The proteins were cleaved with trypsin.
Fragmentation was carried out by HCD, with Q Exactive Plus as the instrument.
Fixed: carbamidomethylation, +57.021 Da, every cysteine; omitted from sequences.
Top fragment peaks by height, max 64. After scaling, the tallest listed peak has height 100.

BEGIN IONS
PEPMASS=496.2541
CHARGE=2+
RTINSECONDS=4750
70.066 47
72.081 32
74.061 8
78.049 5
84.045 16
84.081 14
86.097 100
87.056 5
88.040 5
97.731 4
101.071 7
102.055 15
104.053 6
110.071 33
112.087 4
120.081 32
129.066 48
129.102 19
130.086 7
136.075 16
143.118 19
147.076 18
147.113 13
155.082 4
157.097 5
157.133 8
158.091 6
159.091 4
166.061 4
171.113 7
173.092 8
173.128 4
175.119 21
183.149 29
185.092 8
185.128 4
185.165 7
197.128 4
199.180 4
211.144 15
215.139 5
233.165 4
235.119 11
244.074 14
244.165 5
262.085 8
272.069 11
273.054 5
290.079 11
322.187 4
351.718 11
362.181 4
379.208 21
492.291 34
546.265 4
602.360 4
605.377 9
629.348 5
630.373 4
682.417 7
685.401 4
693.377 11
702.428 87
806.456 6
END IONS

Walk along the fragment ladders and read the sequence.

The 2+ precursor at m/z 496.2541 corresponds to a neutral mass of 990.494 Da.

y series read C-terminus first; origin at water plus a proton (19.018):
y1 175.119: +156.101 = R
y2 322.187: +147.068 = F
y3 379.208: +57.021 = G
y4 492.291: +113.083 = L/I
y5 605.377: +113.086 = L/I
y6 702.428: +97.051 = P
Gap from the last y ion to MH+: 289.07 = a gap that could be C(+57.02) + E

Result: <289.07>PLLGFR, incomplete where a mass is shown. I and L are not distinguished.

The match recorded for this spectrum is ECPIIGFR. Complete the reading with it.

- EC[Carbamidomethyl]: calculated 289.073, observed 289.07
The peptide's calculated mass is 990.496 Da.

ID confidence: 99%
Peak identities: 175.119 y1; 322.187 y2; 379.208 y3; 492.291 y4; 605.377 y5; 702.428 y6; 351.718 y6++; 290.079 b2; 158.091 y1-NH3; 362.181 y3-NH3; 685.401 y6-NH3; 272.069 b2-H2O; 102.055 a1; 262.085 a2; 143.118 int IG-CO; 171.113 int IG; 183.149 int PI-CO; 211.144 int PI; 70.066 P immonium; 84.045 E-H2O immonium; 86.097 L/I immonium; 112.087 R-NH3 immonium; 120.081 F immonium